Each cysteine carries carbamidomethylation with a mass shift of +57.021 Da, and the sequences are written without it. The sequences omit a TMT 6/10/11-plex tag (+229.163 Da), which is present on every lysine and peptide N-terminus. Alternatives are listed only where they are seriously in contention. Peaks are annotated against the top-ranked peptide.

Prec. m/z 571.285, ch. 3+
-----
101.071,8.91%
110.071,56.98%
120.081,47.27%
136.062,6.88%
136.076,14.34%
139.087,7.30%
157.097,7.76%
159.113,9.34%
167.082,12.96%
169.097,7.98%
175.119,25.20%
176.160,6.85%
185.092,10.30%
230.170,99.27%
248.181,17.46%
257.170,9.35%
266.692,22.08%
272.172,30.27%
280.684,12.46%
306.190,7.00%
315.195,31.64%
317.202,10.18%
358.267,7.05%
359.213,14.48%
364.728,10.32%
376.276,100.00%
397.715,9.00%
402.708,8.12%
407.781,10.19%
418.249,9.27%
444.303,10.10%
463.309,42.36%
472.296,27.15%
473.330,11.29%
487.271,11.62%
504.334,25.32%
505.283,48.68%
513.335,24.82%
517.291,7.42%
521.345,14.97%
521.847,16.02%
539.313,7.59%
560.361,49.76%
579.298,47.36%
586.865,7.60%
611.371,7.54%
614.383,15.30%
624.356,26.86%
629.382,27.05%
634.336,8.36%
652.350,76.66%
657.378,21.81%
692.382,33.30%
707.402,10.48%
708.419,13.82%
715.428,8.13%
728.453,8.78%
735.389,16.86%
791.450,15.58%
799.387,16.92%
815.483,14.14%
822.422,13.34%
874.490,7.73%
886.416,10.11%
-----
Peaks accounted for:
120.081 imm(F)
157.097 internal PS-CO
167.082 internal PS-H2O
185.092 internal PS
230.170 whole tag
272.172 y3-NH3^2
280.684 y3^2
315.195 y4-H3PO4^2
317.202 b1
358.267 y1-H2O
364.728 y5-H3PO4^2
376.276 y1
418.249 b2
463.309 y2
487.271 b3-H2O
505.283 b3
560.361 y3
624.356 a4
629.382 y4-H3PO4
634.336 b4-H2O
652.350 b4
728.453 y5-H3PO4
735.389 b5-CH4SO
799.387 b5
815.483 y6-H3PO4
822.422 b6-CH4SO
886.416 b6
Peptide matches:
* STSFM[Oxidation]SVS[Phospho]PSK [near certain]
Modified residues: oxidation on M5 and phosphorylation on S8
Molecular formula: C65[13C]8H121N14[15N]2O26PS
Calculated monoisotopic mass: 1710.8305 Da
Cleavages seen: 9 of 10
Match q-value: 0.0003
Protein match: DEP domain containing MTOR-interacting protein (Deptor, F1M8Y4)
Location: 258-268
Observed mass: 1710.833 Da
Order not shown by the fragments: V7-S8

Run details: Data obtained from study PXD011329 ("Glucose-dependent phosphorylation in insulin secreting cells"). The sample originates from Rattus norvegicus. The protease used was trypsin. Mass spectrometer used: LTQ Orbitrap Elite.